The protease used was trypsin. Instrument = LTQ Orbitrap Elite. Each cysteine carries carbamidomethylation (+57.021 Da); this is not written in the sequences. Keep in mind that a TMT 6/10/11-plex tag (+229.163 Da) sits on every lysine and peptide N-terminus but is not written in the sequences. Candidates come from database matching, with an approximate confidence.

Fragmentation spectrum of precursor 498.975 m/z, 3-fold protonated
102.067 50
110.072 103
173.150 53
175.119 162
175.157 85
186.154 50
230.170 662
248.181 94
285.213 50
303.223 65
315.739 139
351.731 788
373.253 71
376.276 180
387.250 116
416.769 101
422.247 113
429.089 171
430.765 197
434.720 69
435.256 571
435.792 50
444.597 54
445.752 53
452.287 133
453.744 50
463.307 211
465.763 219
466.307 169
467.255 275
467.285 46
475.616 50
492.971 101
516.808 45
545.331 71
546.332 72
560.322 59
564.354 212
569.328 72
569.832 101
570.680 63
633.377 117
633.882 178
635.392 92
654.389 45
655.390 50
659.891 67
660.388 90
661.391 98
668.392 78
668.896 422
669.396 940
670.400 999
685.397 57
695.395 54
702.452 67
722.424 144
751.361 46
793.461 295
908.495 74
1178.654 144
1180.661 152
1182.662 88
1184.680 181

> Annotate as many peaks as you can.
intact tag 230.170
b2++ 351.731
y1 376.276
b3++ 387.250
b4-NH3++ 422.247
b4++ 430.765
y2 463.307
parent-H2O+++ 492.971
b6++ 516.808
b7++ 560.322
y3 564.354
y4 635.392
b2 702.452
y5 722.424
y6 793.461
y7 908.495

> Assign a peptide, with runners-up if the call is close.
{"KDASATSK": 0.99}

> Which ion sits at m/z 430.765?
m/z 430.765 is labelled b4++, which refers to the first 4 residues (KDAS), charge 2+.

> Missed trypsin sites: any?
Yes, 1: after K1.

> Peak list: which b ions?
b2, b3, b4, b6 and b7.

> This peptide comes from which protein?
Matrin-3 (Matr3, P43244), residues 702 to 709.